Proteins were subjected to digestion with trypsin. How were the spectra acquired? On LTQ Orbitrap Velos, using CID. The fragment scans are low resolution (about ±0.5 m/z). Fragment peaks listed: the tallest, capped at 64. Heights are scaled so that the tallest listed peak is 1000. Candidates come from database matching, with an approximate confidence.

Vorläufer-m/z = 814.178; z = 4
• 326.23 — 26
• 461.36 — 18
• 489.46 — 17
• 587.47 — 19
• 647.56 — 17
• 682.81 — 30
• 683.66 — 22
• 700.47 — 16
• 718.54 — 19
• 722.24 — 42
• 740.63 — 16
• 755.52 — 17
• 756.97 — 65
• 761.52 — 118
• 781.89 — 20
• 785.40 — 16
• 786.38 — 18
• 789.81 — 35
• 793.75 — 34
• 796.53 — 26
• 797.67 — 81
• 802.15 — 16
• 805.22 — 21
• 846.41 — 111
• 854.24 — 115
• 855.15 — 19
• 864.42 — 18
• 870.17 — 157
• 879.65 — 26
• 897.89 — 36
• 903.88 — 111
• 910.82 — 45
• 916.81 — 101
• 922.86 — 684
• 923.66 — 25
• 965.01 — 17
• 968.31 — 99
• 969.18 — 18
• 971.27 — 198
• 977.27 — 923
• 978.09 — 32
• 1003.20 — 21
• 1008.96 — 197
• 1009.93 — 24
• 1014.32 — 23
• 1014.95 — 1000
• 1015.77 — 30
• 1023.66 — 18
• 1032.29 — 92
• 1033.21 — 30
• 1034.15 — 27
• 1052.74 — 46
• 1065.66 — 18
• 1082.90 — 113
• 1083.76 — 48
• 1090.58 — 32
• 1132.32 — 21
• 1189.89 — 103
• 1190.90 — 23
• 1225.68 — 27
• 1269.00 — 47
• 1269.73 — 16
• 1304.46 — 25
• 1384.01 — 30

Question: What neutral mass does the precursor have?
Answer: It comes to 3252.683 Da, via (m/z − 1.00728) × 4.

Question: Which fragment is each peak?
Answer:
- y13^2+, 797.67
- y14^2+, 854.24
- y15^2+, 910.82
- y16^2+, 968.31
- y17^2+, 1032.29
- y18^2+, 1082.90
- y18^3+, 722.24
- y19^2+, 1132.32
- y20^2+, 1189.89
- y22^3+, 846.41
- y23^2+, 1304.46
- y23^3+, 870.17
- y24^3+, 903.88
- y25^3+, 922.86
- y26^3+, 977.27
- y27^3+, 1014.95
- b3, 326.23
- b11, 1090.58
- y25-H2O^3+ or y25-NH3^3+, 916.81
- y27-H2O^3+ or y27-NH3^3+, 1008.96

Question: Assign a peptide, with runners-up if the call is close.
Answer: VLLYGTASADVTQDIIDLLNNQYKQDSKK
Probability correct: 99%

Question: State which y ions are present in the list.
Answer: y13, y14, y15, y16, y17, y18, y19, y20, y22, y23, y24, y25, y26 and y27.

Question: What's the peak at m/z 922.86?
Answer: The peak at m/z 922.86 is the ion y25^3+, which here means the last 25 residues (GTASADVTQDIIDLLNNQYKQDSKK), charge 3+.

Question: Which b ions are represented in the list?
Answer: b3 and b11.

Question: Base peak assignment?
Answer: You are looking at y27^3+ at m/z 1014.95, which corresponds to the last 27 residues (LYGTASADVTQDIIDLLNNQYKQDSKK), charge 3+.